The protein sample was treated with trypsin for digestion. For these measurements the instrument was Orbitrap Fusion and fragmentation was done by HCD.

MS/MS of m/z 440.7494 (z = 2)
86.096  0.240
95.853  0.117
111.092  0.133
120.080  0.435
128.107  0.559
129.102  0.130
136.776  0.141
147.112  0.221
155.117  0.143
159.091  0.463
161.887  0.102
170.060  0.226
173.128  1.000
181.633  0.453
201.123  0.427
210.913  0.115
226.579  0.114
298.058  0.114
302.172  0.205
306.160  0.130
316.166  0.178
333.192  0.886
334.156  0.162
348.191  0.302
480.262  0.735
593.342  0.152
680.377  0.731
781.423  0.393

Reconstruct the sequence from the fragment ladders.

The precursor at m/z 440.7494 with charge 2+ has a neutral mass of 879.484 Da.

In the y series, reading runs from the C-terminus and begins at water plus a proton (19.018):
y1 147.112: +128.094 = K
y2 333.192: +186.080 = W
y3 480.262: +147.070 = F
y4 593.342: +113.080 = L/I
y5 680.377: +87.035 = S
y6 781.423: +101.046 = T
Last y ion to whole peptide (MH+): 99.07 = V

Matched peptide: VTSIFWK. Calculated mass: 879.485 Da. The ladders do not distinguish L from I.

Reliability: 0.99
Peaks accounted for: L/I immonium = 86.096, F immonium = 120.080, y1-H2O = 129.102, y1 = 147.112, W immonium = 159.091, a2 = 173.128, b2 = 201.123, int TSI = 302.172, int FW-CO = 306.160, y2-NH3 = 316.166, y2 = 333.192, int FW = 334.156, int SIF = 348.191, y3 = 480.262, y4 = 593.342, y5 = 680.377, y6 = 781.423